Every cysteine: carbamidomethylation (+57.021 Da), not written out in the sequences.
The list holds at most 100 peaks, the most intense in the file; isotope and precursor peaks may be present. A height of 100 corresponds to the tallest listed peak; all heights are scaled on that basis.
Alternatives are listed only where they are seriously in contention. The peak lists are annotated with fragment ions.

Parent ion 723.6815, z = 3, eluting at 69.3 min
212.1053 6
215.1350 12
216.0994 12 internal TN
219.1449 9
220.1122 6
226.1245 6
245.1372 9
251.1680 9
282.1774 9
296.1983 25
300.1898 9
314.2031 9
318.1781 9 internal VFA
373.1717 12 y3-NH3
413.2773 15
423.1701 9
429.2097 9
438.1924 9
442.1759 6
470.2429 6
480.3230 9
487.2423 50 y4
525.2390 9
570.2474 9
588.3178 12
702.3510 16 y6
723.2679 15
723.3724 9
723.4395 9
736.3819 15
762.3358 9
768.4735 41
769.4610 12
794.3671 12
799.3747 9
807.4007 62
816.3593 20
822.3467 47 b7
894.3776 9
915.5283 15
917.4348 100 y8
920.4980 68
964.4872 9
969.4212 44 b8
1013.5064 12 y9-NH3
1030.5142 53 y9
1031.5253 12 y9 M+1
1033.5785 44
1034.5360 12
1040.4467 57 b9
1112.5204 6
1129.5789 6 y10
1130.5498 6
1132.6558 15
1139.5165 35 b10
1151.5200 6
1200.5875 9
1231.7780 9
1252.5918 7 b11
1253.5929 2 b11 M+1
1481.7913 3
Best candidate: KGCDFDVFAVITNNTPNEK (prob. 90%)
Modifications: only the fixed ones
Molecular formula: C94H145N25O32S
Theoretical neutral mass: 2168.0208 Da
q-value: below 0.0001
Residues whose order the peaks leave open: K1-V7, T12-N13, N14-T15, P16-K19

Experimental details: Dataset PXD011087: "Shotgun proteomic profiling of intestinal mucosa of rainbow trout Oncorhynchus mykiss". Organism: Oncorhynchus mykiss. The sample: material: posterior intestinal mucosa; treatment: mock exposure (sterile tryptic soya broth); time: 3 days post exposure; extract: FASP tryptic digest. The sample was digested using trypsin. Acquisition was done on TripleTOF 5600.